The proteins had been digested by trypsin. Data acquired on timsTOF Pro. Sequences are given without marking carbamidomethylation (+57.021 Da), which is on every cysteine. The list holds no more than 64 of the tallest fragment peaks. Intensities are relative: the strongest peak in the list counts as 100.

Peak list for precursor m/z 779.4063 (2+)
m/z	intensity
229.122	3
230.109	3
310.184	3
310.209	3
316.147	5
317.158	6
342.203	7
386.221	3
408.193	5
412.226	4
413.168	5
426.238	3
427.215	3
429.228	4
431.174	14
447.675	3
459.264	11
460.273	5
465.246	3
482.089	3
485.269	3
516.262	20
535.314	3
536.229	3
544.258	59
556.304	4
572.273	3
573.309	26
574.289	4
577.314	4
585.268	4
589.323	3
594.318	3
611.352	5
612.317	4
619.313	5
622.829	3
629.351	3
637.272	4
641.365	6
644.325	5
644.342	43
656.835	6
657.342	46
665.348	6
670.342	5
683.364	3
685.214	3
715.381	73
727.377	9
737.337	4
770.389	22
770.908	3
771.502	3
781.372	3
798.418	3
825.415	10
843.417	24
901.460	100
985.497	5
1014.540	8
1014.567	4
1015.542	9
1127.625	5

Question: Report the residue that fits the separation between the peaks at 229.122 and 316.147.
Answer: For a gap of 87.025, the match is serine (S), with residue mass 87.032.

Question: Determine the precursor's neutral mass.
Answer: Take the m/z, subtract 1.00728, multiply what remains by 2, and you get 1556.798 Da.

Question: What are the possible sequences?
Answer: DLSDLLWAANGINR
Estimated probability: 99%
Also possible: nothing close

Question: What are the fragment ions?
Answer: 229.122 is b2 | 316.147 is b3 | 342.203 is internal DLL | 413.168 is b4-H2O | 431.174 is b4 | 459.264 is y4 | 516.262 is a5 | 544.258 is b5 | 573.309 is y5 | 629.351 is a6 | 644.342 is y6 | 656.835 is y12-NH3(2+) | 657.342 is b6 | 665.348 is y12(2+) | 715.381 is y7 | 770.389 is precursor-H2O(2+) | 825.415 is b7-H2O | 843.417 is b7 | 901.460 is y8 | 985.497 is b9 | 1014.540 is y9 | 1015.542 is y9 iso1 | 1127.625 is y10

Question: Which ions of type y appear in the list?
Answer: y4, y5, y6, y7, y8, y9, y10 and y12.

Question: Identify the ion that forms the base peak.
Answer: For m/z 901.460, the assignment is y8: the last 8 residues (WAANGINR), charge 1+.

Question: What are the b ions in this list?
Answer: b2, b3, b4, b5, b6, b7 and b9.